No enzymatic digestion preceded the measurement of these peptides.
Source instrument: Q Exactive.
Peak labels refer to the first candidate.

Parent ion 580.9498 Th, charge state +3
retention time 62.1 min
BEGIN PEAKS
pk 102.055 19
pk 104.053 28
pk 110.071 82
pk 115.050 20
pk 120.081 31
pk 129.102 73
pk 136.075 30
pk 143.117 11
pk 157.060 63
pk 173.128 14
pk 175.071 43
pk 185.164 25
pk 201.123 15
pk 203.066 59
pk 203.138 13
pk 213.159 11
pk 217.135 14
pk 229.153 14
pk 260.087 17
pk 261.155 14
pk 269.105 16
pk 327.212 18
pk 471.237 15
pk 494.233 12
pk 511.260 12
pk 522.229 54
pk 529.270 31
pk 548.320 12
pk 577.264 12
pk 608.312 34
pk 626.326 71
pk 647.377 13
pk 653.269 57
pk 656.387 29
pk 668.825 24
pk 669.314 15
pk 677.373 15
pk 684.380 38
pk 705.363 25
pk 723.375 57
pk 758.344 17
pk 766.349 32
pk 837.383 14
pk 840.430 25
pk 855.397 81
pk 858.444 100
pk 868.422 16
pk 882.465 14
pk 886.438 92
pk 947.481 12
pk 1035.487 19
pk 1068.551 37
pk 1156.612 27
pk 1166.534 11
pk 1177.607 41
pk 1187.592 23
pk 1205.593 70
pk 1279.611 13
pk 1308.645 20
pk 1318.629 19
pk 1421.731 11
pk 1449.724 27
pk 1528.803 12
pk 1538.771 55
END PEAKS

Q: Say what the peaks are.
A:
203.14	y2
471.24	y4
758.34	y7
855.40	y8
1538.77	y14
203.07	b2
260.09	b3
529.27	b5
626.33	b6
723.38	b7
886.44	b8
837.38	y8-H2O
511.26	b5-H2O
608.31	b6-H2O
705.36	b7-H2O
868.42	b8-H2O
175.07	a2
858.44	a8
269.11	int(HM)
327.21	int(GLR)
522.23	int(PTADH)
653.27	int(PTADHM)
104.05	immonium M
110.07	immonium H
136.08	immonium Y

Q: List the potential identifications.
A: SDGLRPPYPTADHMLA (confident, 99%)

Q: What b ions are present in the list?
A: b2, b3, b5, b6, b7 and b8.